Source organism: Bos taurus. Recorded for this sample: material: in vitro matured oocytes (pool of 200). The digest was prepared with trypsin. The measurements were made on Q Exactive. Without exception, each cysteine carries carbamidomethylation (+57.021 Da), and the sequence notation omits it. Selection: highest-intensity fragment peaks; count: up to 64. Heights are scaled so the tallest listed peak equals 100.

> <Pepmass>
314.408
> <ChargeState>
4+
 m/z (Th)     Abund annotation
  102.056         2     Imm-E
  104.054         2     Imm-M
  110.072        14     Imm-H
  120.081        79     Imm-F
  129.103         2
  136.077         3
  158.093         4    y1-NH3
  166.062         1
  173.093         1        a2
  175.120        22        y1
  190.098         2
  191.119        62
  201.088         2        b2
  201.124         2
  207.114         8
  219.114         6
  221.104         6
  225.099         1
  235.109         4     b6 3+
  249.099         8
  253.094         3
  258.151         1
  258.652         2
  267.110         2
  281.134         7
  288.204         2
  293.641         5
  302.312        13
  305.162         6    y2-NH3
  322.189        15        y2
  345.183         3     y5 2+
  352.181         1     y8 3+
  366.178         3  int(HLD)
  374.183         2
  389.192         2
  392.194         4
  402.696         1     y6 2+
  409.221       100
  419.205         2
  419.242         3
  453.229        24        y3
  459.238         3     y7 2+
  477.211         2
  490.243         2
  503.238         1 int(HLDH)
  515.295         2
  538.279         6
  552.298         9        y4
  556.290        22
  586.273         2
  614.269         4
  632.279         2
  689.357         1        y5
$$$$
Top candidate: AEHLDHVMFR
Probability correct: 99%
Modifications: none
Formula: C55H83N17O15S
Source protein: Phosphoacetylglucosamine mutase (PGM3, A0A3Q1LUV2)
Residues: 213-222
Protein's organism: Bos taurus
Measured neutral mass: 1253.603 Da
Stretches of unproven order: A1-E2